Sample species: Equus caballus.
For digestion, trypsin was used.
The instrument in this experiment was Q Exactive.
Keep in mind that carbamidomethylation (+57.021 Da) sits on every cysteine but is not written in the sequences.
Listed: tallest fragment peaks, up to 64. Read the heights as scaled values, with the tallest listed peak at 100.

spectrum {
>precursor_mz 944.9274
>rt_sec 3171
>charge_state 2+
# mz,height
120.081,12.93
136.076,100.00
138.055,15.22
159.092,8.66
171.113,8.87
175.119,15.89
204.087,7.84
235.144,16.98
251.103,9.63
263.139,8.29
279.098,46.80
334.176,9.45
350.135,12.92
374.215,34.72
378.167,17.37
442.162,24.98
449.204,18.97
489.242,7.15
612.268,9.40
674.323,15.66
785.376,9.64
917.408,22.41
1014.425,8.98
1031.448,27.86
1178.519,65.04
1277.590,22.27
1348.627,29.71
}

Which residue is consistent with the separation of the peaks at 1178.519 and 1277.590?
Taking the difference yields 99.071, in agreement with valine (V), residue mass 99.068.

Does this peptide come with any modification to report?
No modification to report.

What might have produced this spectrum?
YDYVAVFNGGEANDAQR, 0.99

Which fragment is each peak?
175.119 = y1 +R | 374.215 = y3 +AQ | 489.242 = y4 +D | 674.323 = y6 +AN | 917.408 = y9 +GGE | 1031.448 = y10 +N | 1178.519 = y11 +F | 1277.590 = y12 +V | 1348.627 = y13 +A | 279.098 = b2 +YD | 442.162 = b3 +Y | 612.268 = b5 +VA | 1014.425 = y10-NH3 | 251.103 = a2 | 171.113 = int VA | 235.144 = int YV-CO | 263.139 = int YV | 334.176 = int YVA | 378.167 = int DYV | 449.204 = int DYVA | 120.081 = Imm-F | 136.076 = Imm-Y